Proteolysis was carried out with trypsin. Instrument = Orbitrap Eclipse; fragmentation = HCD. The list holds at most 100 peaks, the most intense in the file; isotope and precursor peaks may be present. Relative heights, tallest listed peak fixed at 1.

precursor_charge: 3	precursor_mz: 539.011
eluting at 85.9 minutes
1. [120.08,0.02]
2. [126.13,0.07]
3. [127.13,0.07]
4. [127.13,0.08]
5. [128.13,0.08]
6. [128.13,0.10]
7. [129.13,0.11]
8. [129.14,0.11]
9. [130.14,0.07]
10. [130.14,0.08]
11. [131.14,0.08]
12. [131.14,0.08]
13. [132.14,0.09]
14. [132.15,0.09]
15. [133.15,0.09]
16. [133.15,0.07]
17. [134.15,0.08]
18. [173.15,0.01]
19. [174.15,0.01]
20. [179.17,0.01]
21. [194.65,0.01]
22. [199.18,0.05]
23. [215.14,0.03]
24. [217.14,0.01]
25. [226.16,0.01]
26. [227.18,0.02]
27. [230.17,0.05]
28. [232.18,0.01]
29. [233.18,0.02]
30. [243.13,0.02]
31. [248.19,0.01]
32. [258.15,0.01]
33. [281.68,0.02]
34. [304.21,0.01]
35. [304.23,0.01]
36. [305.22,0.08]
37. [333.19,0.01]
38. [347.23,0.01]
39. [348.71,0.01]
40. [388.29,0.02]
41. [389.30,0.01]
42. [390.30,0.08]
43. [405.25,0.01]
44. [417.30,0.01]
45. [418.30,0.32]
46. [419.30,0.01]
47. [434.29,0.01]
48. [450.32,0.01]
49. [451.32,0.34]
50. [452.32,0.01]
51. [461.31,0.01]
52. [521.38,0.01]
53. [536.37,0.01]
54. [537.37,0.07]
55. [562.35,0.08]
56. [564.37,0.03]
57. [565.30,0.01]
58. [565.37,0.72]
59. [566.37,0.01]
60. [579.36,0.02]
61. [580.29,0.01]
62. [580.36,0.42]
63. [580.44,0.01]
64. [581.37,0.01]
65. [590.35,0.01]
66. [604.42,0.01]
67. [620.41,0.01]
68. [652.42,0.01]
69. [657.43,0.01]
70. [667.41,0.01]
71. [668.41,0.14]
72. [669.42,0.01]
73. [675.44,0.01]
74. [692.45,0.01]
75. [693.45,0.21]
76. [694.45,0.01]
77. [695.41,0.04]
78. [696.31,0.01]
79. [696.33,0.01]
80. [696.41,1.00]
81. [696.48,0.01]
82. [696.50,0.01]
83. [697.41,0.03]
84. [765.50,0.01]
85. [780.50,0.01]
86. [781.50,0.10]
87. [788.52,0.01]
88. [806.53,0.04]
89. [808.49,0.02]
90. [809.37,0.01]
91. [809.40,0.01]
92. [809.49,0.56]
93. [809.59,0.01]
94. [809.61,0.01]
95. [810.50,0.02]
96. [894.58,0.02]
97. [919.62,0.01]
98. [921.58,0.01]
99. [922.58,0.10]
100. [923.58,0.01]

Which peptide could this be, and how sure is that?
[+304.2071]-LFMLLLEK[+304.2071], probability 99%

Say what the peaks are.
* 696.41 = b3
* 565.37 = b2
* 809.49 = b4
* 580.36 = y2
* 451.32 = y1
* 418.30 = b1
* 693.45 = y3
* 668.41 = a3
* 129.13 = reporter
* 129.14 = reporter
* 128.13 = reporter
* 922.58 = b5
* 781.50 = a4
* 133.15 = reporter
* 132.15 = reporter
* 132.14 = reporter
* 305.22 = whole tag
* 390.30 = a1
* 134.15 = reporter
* 131.14 = reporter
* 562.35 = y2-18
* 127.13 = reporter
* 130.14 = reporter
* 128.13 = reporter
* 131.14 = reporter
* 130.14 = reporter
* 126.13 = reporter
* 127.13 = reporter
* 133.15 = reporter
* 537.37 = a2
* 199.18 = int. LL-28
* 806.53 = y4
* 215.14 = int. LE-28
* 697.41 = b3 M+1
* 227.18 = int. LL
* 243.13 = int. LE
* 810.50 = b4 M+1
* 281.68 = y2-18(2+)
* 894.58 = a5
* 120.08 = immonium F
* 566.37 = b2 M+1
* 226.16 = y1(2+)
* 675.44 = y3-18
* 581.37 = y2 M+1
* 452.32 = y1 M+1
* 919.62 = y5
* 694.45 = y3 M+1
* 434.29 = y1-17
* 923.58 = b5 M+1
* 788.52 = y4-18
* 669.42 = a3 M+1
* 419.30 = b1 M+1
* 347.23 = y3(2+)

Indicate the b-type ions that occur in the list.
b1, b2, b3, b4 and b5.

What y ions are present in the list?
y1, y2, y3, y4 and y5.

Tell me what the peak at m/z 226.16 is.
At m/z 226.16 the ion is y1(2+), which denotes the last residue (K), charge 2+.